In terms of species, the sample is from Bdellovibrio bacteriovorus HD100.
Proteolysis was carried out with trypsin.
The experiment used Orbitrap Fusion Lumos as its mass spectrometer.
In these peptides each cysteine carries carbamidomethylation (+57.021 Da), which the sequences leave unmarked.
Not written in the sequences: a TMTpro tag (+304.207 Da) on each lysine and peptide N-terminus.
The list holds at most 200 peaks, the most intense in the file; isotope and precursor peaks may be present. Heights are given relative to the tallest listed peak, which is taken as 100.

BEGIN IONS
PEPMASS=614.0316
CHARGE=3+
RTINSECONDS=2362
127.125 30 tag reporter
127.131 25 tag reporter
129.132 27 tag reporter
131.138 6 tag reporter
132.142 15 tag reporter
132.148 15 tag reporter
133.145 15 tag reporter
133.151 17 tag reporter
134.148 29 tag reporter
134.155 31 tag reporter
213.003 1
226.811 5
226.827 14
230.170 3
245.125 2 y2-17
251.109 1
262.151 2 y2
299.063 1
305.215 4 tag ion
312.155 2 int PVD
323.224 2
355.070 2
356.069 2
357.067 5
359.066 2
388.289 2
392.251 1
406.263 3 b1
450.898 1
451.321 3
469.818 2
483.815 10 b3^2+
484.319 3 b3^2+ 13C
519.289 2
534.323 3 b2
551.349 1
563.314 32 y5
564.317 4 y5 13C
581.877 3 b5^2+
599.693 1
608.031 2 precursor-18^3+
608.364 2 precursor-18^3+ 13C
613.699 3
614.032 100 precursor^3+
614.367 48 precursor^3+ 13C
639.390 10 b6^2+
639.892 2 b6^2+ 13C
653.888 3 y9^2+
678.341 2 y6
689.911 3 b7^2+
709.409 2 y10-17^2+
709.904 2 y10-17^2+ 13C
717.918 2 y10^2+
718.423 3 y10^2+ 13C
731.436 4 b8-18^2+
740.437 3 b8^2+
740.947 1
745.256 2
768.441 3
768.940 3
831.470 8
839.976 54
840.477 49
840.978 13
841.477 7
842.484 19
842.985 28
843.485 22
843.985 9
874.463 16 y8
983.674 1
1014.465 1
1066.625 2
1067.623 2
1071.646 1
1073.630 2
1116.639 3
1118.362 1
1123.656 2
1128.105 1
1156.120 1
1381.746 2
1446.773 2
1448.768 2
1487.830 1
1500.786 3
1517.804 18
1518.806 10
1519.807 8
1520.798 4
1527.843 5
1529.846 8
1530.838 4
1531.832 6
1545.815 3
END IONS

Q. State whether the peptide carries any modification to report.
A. No, there is none to report.

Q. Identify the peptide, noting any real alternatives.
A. TQKPVDTTVSR
Match probability: 0.99
Other contenders: none in contention

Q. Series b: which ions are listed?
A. b1, b2, b3, b5, b6, b7 and b8.

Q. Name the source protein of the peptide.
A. Uncharacterized protein (Bd2778, Q6MJJ9), residues 90 to 100.

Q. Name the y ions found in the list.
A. y2, y5, y6, y8, y9 and y10.

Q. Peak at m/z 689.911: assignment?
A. The ion b7^2+ accounts for m/z 689.911: the first 7 residues (TQKPVDT), charge 2+.